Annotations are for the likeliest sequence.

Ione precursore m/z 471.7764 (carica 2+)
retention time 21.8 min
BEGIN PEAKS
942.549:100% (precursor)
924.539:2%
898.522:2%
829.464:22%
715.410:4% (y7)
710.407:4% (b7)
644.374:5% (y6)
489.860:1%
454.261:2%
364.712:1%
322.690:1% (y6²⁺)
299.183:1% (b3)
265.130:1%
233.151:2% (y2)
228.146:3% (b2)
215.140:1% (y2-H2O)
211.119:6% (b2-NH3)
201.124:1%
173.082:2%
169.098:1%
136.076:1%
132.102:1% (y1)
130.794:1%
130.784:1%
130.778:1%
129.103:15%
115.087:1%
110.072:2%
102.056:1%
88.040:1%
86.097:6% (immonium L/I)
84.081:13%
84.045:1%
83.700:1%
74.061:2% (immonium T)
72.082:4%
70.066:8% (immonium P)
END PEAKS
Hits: {"ARAPGTRTL": "very strong, 99%"}
Chemical formula: C39H71N15O12
Monoisotopic mass: 941.5407 Da
Share of listed intensity explained: 64%
From protein: Metaxin-1 (MTX1, Q13505)
Position in protein: 449-457
Organism: Homo sapiens
Order taken from the database: A1-R2, P4-R7

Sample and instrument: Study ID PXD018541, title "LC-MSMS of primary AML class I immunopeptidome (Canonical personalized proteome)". Sample: Homo sapiens. Sample details: material: leukemic blasts; clinical group: acute myeloid leukemia; extract: MHC class I peptides. These peptides were analyzed without prior protease digestion. The mass spectrometer used for acquisition was Q Exactive HF.